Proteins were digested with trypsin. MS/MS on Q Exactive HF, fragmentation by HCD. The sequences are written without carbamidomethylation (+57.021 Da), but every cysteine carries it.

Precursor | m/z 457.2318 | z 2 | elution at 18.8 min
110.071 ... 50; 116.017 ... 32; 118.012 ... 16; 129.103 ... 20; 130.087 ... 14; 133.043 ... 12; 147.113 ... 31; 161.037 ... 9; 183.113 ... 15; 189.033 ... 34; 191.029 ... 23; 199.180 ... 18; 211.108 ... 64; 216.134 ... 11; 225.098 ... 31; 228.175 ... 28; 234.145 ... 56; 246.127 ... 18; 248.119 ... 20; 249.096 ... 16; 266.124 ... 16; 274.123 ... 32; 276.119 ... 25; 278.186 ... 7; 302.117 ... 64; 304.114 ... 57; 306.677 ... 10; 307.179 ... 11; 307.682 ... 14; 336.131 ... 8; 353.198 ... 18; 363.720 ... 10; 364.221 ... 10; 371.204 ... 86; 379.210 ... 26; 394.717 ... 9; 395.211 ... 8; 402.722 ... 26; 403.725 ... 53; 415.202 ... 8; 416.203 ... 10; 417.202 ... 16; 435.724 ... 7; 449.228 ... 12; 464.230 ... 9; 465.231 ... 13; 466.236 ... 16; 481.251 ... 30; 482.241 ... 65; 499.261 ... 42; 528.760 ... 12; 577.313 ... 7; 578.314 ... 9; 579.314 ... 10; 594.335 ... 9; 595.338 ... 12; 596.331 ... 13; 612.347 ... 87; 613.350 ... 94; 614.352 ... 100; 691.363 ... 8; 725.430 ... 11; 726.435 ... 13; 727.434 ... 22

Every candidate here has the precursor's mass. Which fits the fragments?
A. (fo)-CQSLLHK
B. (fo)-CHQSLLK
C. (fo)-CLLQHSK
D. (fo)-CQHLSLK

Candidate C, (fo)-CLLQHSK. Matched ions (b and y): 3 for A, 3 for B, 10 for C and 3 for D.

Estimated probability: 90%
Peak annotations:
110.071 Imm-H
129.103 y1-H2O+
130.087 y1-NH3+
133.043 Imm-C(cam)
147.113 y1+
161.037 a1+
189.033 b1+
216.134 y2-H2O+
225.098 internal HS
234.145 y2+
266.124 internal QH
274.123 a2+
302.117 b2+
306.677 y5++
371.204 y3+
379.210 internal LQH
415.202 b3+
481.251 y4-H2O+
482.241 y4-NH3+
499.261 y4+
594.335 y5-H2O+
612.347 y5+
725.430 y6+